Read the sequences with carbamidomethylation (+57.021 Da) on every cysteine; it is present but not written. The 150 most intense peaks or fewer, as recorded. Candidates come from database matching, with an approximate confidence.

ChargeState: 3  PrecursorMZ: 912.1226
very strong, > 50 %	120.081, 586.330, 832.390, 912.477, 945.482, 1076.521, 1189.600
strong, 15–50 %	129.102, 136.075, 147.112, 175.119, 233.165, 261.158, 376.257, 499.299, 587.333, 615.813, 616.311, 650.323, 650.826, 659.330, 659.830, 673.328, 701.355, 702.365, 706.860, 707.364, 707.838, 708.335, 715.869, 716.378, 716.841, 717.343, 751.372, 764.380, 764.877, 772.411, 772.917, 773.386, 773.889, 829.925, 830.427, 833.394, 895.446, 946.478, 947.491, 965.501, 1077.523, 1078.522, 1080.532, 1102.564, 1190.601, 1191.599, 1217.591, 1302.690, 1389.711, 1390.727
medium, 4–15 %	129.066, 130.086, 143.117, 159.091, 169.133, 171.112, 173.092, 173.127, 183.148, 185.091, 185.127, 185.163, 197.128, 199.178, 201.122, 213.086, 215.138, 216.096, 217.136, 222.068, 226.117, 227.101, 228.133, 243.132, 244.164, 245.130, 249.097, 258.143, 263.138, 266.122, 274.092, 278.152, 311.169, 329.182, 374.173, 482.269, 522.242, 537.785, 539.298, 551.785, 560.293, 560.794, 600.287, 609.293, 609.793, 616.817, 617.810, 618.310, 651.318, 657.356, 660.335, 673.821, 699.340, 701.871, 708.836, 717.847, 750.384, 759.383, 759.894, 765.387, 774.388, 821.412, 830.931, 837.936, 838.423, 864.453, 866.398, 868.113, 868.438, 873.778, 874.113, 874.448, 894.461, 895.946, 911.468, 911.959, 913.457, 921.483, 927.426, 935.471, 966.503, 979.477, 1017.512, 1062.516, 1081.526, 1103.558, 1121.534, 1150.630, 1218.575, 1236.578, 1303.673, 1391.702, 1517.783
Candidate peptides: {"DPGEVRPDITHQSLLMLMDSPLNR": 0.99}
Modified residues: none; Theoretical neutral mass: 2733.3578 Da; Backbone bonds with an ion: 17 of 23; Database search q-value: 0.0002; Order taken from the database: G3-P7, P21-N23
Fragment ions:
  173.127 internal SL-CO
  175.119 y1
  185.091 a2
  197.128 internal IT-H2O
  201.122 internal SL
  213.086 b2
  215.138 internal IT
  216.096 internal QS
  217.136 internal LM-CO
  228.133 internal LN
  245.130 internal LM
  266.122 internal HQ
  311.169 internal QSL-H2O
  329.182 internal QSL
  482.269 y4-NH3
  499.299 y4
  586.330 y5
  587.333 y5 iso1
  600.287 b11-H2O++
  609.293 b11++
  609.793 b11++ iso1
  673.328 b12++
  701.355 y6
  702.365 y6 iso1
  707.838 b13-H2O++
  708.335 b13-H2O++ iso1
  708.836 b13-H2O++ iso2
  716.841 b13++
  717.343 b13++ iso1
  717.847 b13++ iso2
  750.384 y13-H2O++
  751.372 b7
  759.383 y13++
  764.380 b14-H2O++
  764.877 b14-H2O++ iso1
  773.386 b14++
  773.889 b14++ iso1
  774.388 b14++ iso2
  821.412 b15-NH3++
  829.925 b15++
  830.427 b15++ iso1
  830.931 b15++ iso2
  832.390 y7
  833.394 y7 iso1
  866.398 b8
  873.778 y23+++
  874.113 y23+++ iso1
  874.448 y23+++ iso2
  895.446 b16++
  895.946 b16++ iso1
  945.482 y8
  946.478 y8 iso1
  979.477 b9
  1017.512 b18++
  1062.516 b10-H2O
  1076.521 y9
  1077.523 y9 iso1
  1078.522 y9 iso2
  1080.532 b10
  1081.526 b10 iso1
  1189.600 y10
  1190.601 y10 iso1
  1191.599 y10 iso2
  1217.591 b11
  1302.690 y11
  1389.711 y12
  1517.783 y13

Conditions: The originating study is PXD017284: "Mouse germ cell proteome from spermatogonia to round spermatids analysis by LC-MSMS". The sample was prepared from Mus musculus. Conditions of this sample: material: male germ cells; fraction: fraction 4. Peptides were produced with trypsin as the protease. The peptide ions were fragmented by HCD; the mass spectrometer was Q Exactive HF.